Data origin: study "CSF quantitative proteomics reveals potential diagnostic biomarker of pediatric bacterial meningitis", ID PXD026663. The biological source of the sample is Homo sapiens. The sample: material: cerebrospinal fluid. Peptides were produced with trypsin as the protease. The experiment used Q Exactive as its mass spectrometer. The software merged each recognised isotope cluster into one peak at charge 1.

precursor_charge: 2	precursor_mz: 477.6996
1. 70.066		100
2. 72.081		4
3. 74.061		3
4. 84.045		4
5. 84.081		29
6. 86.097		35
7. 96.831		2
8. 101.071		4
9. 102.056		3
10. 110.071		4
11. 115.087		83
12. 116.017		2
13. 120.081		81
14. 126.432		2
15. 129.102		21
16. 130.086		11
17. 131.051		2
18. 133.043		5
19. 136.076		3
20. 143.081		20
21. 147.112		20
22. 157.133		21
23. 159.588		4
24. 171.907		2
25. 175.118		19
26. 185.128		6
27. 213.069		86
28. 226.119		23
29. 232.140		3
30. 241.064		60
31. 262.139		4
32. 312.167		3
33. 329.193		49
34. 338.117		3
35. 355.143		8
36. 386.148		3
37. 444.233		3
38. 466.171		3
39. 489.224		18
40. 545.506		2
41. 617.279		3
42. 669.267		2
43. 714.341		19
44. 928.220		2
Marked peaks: y1 175.12, y2 232.14, y3 329.19, y4 489.22, y5 617.28, y6 714.34, b2 241.06, b3 338.12, b4 466.17, y3-17 312.17, a1 116.02, a2 213.07, internal PQ 226.12, internal PQC[+57.0215] 386.15, immonium P 70.07, immonium Q-17 84.05, immonium Q 101.07, immonium C(cam) 133.04
Rank 1: C[+39.9949]PPQC[+57.0215]PGR
Confidence: medium
Neutral mass: 953.385 Da